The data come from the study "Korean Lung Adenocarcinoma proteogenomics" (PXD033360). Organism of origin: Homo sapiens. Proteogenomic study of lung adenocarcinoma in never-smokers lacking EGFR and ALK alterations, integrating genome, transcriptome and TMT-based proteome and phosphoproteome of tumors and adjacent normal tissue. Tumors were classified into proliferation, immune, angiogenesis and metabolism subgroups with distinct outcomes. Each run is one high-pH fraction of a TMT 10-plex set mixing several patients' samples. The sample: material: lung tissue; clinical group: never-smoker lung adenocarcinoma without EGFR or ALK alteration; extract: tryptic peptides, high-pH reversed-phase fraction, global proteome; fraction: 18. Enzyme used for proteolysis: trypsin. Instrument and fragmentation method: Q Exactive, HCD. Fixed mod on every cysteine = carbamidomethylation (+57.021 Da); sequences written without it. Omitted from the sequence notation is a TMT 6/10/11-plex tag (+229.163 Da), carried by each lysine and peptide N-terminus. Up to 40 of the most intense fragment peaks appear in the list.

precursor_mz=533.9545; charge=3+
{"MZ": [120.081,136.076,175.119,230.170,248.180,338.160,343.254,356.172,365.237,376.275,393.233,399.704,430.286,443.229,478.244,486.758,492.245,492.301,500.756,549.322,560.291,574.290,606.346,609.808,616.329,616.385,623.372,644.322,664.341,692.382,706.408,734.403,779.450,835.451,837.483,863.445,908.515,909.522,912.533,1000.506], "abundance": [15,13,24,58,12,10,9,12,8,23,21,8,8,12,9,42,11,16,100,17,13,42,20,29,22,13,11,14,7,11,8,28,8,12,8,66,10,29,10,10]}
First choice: YVGGQEHFAHLL (99%)
Modified residues: only the fixed ones
Formula: C72[13C]4H111N18[15N]O19
Calculated monoisotopic mass: 1598.8408 Da
Share of listed intensity explained: 61%
Bond coverage: 9 of 11
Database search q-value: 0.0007
Protein match: Alpha-1-acid glycoprotein 1 (ORM1, P02763)
Location: 109-120
Species: Homo sapiens
Order taken from the database: H10-L12
Peak annotations:
b1	393.233
b2	492.301
b3	549.322
b4	606.346
b5	734.403
b6	863.445
b7	1000.506
b7++	500.756
b8++	574.290
b9++	609.808
b7-NH3++	492.245
a1	365.237
a5	706.408
a6	835.451
internal-HFA	356.172
imm. F	120.081
imm. Y	136.076
tag ion	230.170